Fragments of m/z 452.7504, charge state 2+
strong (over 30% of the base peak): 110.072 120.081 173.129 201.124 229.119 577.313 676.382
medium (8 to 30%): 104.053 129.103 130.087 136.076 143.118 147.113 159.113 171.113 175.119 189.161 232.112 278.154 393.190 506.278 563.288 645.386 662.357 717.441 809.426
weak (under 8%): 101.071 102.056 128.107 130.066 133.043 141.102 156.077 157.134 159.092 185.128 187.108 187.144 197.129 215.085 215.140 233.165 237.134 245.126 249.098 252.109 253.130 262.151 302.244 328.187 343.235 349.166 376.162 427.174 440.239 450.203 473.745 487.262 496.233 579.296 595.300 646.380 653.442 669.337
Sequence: DIVALMSR
Estimated probability: 0.99
Could also be: none
PTMs: none; Elemental formula: C38H69N11O12S; Calculated mass: 903.4848 Da; Intensity explained: 37%; Bond coverage: 6 of 7; Precursor neutral mass: 903.486 Da; Order not fixed by the main ion series: D1-I2
Ion assignments: 175.119 = y1, 262.151 = y2, 393.190 = y3, 506.278 = y4, 577.313 = y5, 676.382 = y6, 229.119 = b2, 328.187 = b3, 245.126 = y2-NH3, 376.162 = y3-NH3, 201.124 = a2, 104.053 = immonium M

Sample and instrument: Experimental condition: organism: Gallus gallus; fraction: high-pH fraction 7. Peptides were generated by digestion with trypsin. Run on Q Exactive, fragmented with HCD.